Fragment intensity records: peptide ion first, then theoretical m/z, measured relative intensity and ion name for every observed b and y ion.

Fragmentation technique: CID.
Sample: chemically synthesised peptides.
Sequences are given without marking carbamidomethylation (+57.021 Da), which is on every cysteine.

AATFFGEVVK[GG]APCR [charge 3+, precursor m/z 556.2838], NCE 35
pk 175.119 10 (y1)
pk 216.605 50 (y3 2+)
pk 244.129 30 (b3)
pk 252.123 10 (y4 2+)
pk 335.150 20 (y2)
pk 373.192 390 (y5 2+)
pk 391.198 20 (b4)
pk 422.727 150 (y6 2+)
pk 432.202 549 (y3)
pk 472.261 80 (y7 2+)
pk 503.239 919 (y4)
pk 536.782 90 (y8 2+)
pk 538.266 999 (b5)
pk 565.293 50 (y9 2+)
pk 582.806 60 (b10 2+)
pk 595.287 30 (b6)
pk 618.325 130 (b11 2+)
pk 638.827 190 (y10 2+)
pk 712.361 200 (y11 2+)
pk 724.330 70 (b7)
pk 745.377 60 (y5)
pk 746.866 20 (b13 2+)
pk 762.885 260 (y12 2+)
pk 798.404 20 (y13 2+)
pk 823.398 30 (b8)
pk 844.446 10 (y6)
pk 922.467 70 (b9)

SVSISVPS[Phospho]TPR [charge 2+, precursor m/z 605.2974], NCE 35
pk 187.108 20 (b2)
pk 272.172 40 (y2)
pk 274.140 30 (b3)
pk 319.139 20 (y5 2+)
pk 373.219 30 (y3)
pk 387.224 50 (b4)
pk 412.189 20 (y7 2+)
pk 468.731 30 (y8 2+)
pk 474.256 80 (b5)
pk 512.247 200 (y9 2+)
pk 540.218 190 (y4)
pk 561.781 30 (y10 2+)
pk 573.324 440 (b6)
pk 637.271 999 (y5)
pk 736.339 110 (y6)
pk 823.371 330 (y7)
pk 837.375 20 (b8)
pk 936.455 30 (y8)
pk 938.423 20 (b9)
pk 1023.487 50 (y9)
pk 1035.476 10 (b10)

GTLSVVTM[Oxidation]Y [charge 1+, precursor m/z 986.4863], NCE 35
pk 329.117 180 (y2)
pk 359.193 16 (b4)
pk 430.164 720 (y3)
pk 458.261 115 (b5)
pk 529.233 999 (y4)
pk 557.329 459 (b6)
pk 628.301 279 (y5)
pk 658.377 328 (b7)
pk 715.333 426 (y6)
pk 805.412 934 (b8)
pk 828.417 262 (y7)
pk 929.465 98 (y8)

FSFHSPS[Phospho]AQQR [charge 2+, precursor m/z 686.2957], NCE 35
pk 303.178 80 (y2)
pk 383.666 130 (y6 2+)
pk 427.182 50 (y7 2+)
pk 431.236 60 (y3)
pk 435.663 20 (b7 2+)
pk 471.181 40 (b8 2+)
pk 495.711 300 (y8 2+)
pk 502.273 260 (y4)
pk 519.235 320 (b4)
pk 569.245 250 (y9 2+)
pk 599.240 40 (b10 2+)
pk 606.267 539 (b5)
pk 612.761 70 (y10 2+)
pk 669.272 999 (y5)
pk 703.320 70 (b6)
pk 766.324 260 (y6)
pk 853.356 230 (y7)
pk 941.355 10 (b8)
pk 990.415 30 (y8)
pk 1069.414 60 (b9)
pk 1197.472 30 (b10)

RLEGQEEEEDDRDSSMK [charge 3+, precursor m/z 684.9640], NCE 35
pk 226.612 10 (y4 2+)
pk 228.632 10 (b4 2+)
pk 270.192 50 (b2)
pk 278.153 40 (y2)
pk 357.182 20 (b6 2+)
pk 362.176 170 (y6 2+)
pk 365.185 20 (y3)
pk 399.235 110 (b3)
pk 419.690 340 (y7 2+)
pk 452.217 330 (y4)
pk 477.203 70 (y8 2+)
pk 541.725 60 (y9 2+)
pk 550.746 30 (b9 2+)
pk 567.244 50 (y5)
pk 584.315 70 (b5)
pk 606.246 210 (y10 2+)
pk 608.260 30 (b10 2+)
pk 670.767 210 (y11 2+)
pk 713.358 130 (b6)
pk 723.345 40 (y6)
pk 735.288 10 (y12 2+)
pk 743.824 50 (b12 2+)
pk 801.337 999 (b13 2+)
pk 827.828 60 (y14 2+)
pk 838.372 50 (y7)
pk 842.400 130 (b7)
pk 844.853 40 (b14 2+)
pk 888.369 320 (b15 2+)
pk 892.350 40 (y15 2+)
pk 948.892 40 (y16 2+)
pk 953.890 769 (b16 2+)
pk 971.443 110 (b8)
pk 1082.442 30 (y9)
pk 1100.485 50 (b9)
pk 1211.484 10 (y10)
pk 1215.512 220 (b10)
pk 1330.539 120 (b11)